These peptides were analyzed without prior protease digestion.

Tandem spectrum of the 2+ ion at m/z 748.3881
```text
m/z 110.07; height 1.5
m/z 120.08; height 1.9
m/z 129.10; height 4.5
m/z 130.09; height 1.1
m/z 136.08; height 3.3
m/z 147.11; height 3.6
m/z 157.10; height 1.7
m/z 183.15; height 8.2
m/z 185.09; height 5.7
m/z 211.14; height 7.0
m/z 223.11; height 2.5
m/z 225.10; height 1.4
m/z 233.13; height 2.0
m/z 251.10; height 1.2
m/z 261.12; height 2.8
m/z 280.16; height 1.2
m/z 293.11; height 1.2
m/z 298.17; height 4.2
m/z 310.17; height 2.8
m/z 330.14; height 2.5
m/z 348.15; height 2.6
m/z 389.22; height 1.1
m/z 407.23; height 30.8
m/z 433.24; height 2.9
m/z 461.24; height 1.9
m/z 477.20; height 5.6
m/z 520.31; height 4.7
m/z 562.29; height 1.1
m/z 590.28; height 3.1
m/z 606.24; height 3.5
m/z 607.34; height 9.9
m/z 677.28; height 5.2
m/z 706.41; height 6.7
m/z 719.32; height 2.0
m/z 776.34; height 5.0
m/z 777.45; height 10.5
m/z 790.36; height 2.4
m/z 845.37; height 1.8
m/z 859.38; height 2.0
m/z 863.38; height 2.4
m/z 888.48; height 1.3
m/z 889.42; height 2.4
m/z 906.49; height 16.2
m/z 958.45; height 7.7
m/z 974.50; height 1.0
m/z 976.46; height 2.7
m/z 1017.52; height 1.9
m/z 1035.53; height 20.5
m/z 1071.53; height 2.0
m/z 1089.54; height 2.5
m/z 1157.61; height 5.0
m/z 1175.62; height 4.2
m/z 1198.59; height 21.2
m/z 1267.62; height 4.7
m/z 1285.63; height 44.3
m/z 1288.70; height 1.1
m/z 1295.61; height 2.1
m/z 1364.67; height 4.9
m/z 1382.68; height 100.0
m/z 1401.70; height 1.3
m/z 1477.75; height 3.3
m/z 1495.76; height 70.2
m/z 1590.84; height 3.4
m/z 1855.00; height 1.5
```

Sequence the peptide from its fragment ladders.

Charge 2+ and m/z 748.3881 put the neutral mass of the precursor at 1494.762 Da.

y series (read from the C-terminus; start 19.018, water plus a proton):
y1 147.11: +128.09 = K
y2 310.17: +163.06 = Y
y3 407.23: +97.06 = P
y4 520.31: +113.08 = L/I
y5 607.34: +87.03 = S
y6 706.41: +99.07 = V
y7 777.45: +71.04 = A
y8 906.49: +129.04 = E
y9 1035.53: +129.04 = E
y10 1198.59: +163.06 = Y
y11 1285.63: +87.04 = S
y12 1382.68: +97.05 = P
Beyond the last y ion, up to the whole peptide (MH+): 113.09 = L/I

b fragments, read from the N-terminus, starting with one proton (1.007):
b2 211.14: +210.13 = a gap (could be L/I + P, in either order)
b3 298.17: +87.03 = S
b4 461.24: +163.07 = Y
b5 590.28: +129.04 = E
b6 719.32: +129.04 = E
b7 790.36: +71.04 = A
b8 889.42: +99.06 = V
b9 976.46: +87.04 = S
b10 1089.54: +113.08 = L/I
Taking water and the last b ion from MH+ leaves 388.22 = an unresolved gap

The peptide matched here is LPSYEEAVSLPYK; its mass is calculated as 1494.761 Da. The ladders do not distinguish L from I.

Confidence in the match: high
Explained peaks: 129.10 y1-H2O, 130.09 y1-NH3, 136.08 imm Y, 147.11 y1, 157.10 int PS-CO, 183.15 a2, 185.09 int PS, 211.14 b2, 223.11 int SY-CO, 233.13 int PY-CO, 251.10 int SY, 261.12 int PY, 280.16 b3-H2O, 293.11 int YE, 298.17 b3, 310.17 y2, 330.14 int PSY-H2O, 348.15 int PSY, 389.22 y3-H2O, 407.23 y3, 433.24 a4, 461.24 b4, 477.20 int PSYE, 520.31 y4, 562.29 a5, 590.28 b5, 606.24 int PSYEE, 607.34 y5, 677.28 int PSYEEA, 706.41 y6, 719.32 b6, 777.45 y7, 790.36 b7, 888.48 y8-H2O, 889.42 b8, 906.49 y8, 958.45 b9-H2O, 976.46 b9, 1017.52 y9-H2O, 1035.53 y9, 1071.53 b10-H2O, 1089.54 b10, 1198.59 y10, 1267.62 y11-H2O, 1285.63 y11, 1364.67 y12-H2O, 1382.68 y12, 1495.76 precursor